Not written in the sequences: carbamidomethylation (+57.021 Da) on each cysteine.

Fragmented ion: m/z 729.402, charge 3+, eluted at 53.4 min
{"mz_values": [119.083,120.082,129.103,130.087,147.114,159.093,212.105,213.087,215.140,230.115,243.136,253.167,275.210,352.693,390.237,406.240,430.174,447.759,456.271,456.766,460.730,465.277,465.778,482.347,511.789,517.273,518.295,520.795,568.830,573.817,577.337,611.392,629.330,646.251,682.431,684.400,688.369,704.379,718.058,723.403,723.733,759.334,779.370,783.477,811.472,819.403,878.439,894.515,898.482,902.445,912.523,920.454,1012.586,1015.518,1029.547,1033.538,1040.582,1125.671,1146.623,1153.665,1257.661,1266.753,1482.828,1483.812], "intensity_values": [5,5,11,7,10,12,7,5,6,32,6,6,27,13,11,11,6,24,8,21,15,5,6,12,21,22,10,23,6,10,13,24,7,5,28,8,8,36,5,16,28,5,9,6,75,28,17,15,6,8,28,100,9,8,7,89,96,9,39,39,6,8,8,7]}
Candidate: LRVLEAETQILTDWQDKK [very high]
Mods: none; Elemental formula: C97H160N26O31; Calculated mass: 2185.1743 Da; Share of listed intensity explained: 91%; Protein's organism: Homo sapiens; Neutral mass: 2185.184 Da; Order taken from the database: L1-L4
Peak labels: 129.10 -> y1-H2O+ | 130.09 -> y1-NH3+ | 147.11 -> y1+ | 159.09 -> imm(W) | 212.11 -> internal-TQ-H2O | 215.14 -> internal-LT | 230.12 -> internal-TQ | 243.14 -> internal-LE | 253.17 -> b2-NH3+ | 275.21 -> y2+ | 352.69 -> y5++ | 390.24 -> y3+ | 406.24 -> b7++ | 430.17 -> internal-DWQ | 447.76 -> b8-H2O++ | 456.77 -> b8++ | 460.73 -> y7++ | 482.35 -> b4+ | 511.79 -> b9-H2O++ | 517.27 -> y8++ | 518.30 -> y4+ | 520.80 -> b9++ | 573.82 -> y9++ | 577.34 -> b10++ | 611.39 -> b5+ | 629.33 -> y10-NH3++ | 682.43 -> b6+ | 684.40 -> b12++ | 688.37 -> y11++ | 704.38 -> y5+ | 723.40 -> prec-H2O+++ | 723.73 -> prec-NH3+++ | 783.48 -> a7+ | 811.47 -> b7+ | 819.40 -> y6+ | 894.52 -> b8-H2O+ | 902.45 -> y7-H2O+ | 912.52 -> b8+ | 920.45 -> y7+ | 1012.59 -> a9+ | 1033.54 -> y8+ | 1040.58 -> b9+ | 1125.67 -> a10+ | 1146.62 -> y9+ | 1153.67 -> b10+ | 1257.66 -> y10-NH3+ | 1266.75 -> b11+ | 1482.83 -> b13+

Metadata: Species: Homo sapiens. The protein sample was treated with trypsin for digestion. Fragmentation: HCD.